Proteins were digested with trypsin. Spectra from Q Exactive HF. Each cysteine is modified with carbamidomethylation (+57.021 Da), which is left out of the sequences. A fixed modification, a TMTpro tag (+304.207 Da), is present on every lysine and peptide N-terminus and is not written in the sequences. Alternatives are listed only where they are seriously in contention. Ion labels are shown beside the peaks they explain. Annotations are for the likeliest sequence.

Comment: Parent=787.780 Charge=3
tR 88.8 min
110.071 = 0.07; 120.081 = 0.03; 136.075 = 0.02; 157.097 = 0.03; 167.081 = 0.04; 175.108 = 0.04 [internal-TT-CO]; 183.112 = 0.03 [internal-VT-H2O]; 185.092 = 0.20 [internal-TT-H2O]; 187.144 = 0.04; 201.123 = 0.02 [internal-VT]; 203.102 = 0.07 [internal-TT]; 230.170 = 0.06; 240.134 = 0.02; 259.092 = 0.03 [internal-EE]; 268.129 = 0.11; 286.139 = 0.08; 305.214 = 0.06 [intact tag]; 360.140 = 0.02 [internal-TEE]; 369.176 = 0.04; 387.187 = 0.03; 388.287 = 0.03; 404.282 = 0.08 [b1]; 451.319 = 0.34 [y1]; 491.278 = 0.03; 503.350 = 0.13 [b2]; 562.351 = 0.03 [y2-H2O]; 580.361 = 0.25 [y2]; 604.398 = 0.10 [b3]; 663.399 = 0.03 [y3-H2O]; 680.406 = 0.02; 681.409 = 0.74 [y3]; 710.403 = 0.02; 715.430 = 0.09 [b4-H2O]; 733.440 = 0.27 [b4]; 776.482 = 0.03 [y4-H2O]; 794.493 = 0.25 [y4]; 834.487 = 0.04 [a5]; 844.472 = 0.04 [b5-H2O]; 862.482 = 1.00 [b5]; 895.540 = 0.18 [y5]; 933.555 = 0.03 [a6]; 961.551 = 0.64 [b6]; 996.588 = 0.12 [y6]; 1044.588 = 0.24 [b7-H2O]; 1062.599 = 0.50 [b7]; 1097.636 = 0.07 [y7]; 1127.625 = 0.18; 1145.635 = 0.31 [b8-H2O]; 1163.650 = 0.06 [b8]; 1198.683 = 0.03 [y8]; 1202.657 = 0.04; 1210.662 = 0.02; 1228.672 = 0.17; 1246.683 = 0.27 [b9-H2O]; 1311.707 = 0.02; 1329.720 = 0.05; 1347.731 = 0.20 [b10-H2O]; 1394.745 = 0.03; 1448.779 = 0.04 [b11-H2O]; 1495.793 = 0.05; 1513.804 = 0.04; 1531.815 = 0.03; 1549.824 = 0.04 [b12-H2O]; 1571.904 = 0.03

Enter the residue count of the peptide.
Peptide length = 16 residues.

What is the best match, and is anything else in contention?
VVTEEVTTTTTTITEK (99%)